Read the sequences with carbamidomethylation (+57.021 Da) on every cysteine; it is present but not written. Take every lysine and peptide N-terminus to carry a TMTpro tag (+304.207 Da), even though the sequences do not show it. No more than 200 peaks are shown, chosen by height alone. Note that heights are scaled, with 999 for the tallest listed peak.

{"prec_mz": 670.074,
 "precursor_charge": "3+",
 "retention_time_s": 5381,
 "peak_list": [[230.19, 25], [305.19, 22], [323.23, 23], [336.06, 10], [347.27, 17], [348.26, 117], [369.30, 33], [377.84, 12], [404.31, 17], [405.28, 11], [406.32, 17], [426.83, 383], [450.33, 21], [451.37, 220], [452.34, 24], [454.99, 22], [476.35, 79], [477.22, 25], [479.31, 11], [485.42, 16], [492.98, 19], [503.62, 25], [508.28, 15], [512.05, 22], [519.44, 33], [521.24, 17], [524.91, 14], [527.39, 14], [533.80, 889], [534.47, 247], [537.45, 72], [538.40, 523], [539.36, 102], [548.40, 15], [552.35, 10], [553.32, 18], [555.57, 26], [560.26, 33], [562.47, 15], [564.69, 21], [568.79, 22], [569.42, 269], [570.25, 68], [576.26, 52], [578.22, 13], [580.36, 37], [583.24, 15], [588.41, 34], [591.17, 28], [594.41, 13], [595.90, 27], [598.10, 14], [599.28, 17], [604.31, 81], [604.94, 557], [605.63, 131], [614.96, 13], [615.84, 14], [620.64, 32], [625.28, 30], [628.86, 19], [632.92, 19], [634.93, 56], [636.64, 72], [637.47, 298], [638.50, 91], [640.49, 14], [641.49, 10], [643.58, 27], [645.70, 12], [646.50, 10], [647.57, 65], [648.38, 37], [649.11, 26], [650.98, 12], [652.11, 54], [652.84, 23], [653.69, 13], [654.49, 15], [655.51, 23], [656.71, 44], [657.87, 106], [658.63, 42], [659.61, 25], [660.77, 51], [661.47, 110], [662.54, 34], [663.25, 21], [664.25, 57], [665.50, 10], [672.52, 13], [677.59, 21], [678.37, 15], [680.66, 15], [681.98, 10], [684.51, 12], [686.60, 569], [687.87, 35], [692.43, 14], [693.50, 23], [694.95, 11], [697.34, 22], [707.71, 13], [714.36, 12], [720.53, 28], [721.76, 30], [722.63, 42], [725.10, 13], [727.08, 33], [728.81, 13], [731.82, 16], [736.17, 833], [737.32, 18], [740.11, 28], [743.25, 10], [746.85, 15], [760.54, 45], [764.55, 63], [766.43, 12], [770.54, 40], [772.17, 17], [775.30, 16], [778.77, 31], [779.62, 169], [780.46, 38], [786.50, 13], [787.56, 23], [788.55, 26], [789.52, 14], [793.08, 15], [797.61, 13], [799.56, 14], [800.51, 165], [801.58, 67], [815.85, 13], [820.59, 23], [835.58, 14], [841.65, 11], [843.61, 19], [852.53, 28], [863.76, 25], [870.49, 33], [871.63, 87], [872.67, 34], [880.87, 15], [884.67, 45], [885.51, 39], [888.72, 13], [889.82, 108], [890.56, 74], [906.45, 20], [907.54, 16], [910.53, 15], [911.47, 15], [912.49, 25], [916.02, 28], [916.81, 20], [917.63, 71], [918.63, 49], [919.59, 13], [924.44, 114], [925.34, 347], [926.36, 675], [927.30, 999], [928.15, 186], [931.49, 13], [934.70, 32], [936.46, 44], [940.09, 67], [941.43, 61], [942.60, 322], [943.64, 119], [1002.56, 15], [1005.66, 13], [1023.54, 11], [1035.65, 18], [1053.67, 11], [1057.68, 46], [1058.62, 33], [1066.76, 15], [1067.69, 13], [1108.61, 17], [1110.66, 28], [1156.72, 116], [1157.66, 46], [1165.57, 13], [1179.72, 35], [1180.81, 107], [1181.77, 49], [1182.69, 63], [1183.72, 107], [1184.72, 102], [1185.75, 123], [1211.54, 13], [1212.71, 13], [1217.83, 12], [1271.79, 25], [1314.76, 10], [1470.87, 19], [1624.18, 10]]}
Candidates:
1. KDVDAAYVSK (0.99)
Elemental formula: C72[13C]21H153N15[15N]6O26
Matched intensity: 44%
Taxon: Homo sapiens
Neutral mass: 2007.200 Da
Residues the ladder does not order: none
Labelled peaks:
- 426.83: b2²⁺
- 451.37: y1
- 452.34: y1 13C
- 533.80: b4²⁺
- 538.40: y2
- 539.36: y2 13C
- 569.42: b5²⁺
- 604.94: b6²⁺
- 637.47: y3
- 638.50: y3 13C
- 686.60: b7²⁺
- 736.17: b8²⁺
- 779.62: b9²⁺
- 800.51: y4
- 801.58: y4 13C
- 852.53: b2
- 871.63: y5
- 872.67: y5 13C
- 942.60: y6
- 943.64: y6 13C
- 1057.68: y7
- 1058.62: y7 13C
- 1156.72: y8
- 1157.66: y8 13C
- 1271.79: y9

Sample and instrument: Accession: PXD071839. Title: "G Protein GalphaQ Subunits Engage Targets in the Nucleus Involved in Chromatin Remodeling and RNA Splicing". The sample under study is from Homo sapiens. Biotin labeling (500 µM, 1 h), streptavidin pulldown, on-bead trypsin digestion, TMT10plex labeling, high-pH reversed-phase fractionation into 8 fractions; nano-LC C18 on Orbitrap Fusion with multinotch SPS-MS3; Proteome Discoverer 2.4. Sample details: strain: HEK293A; material: cells; extract: streptavidin pulldown of biotinylated proteins; multiplexed conditions: Galphaq(Q209L)-TurboID, Galphaq(wild type)-TurboID, TurboID-CaaX control. enzyme=trypsin. The fragmentation method was CID, and the measurements were made on Orbitrap Fusion. Fragment m/z values are accurate only to about 0.5.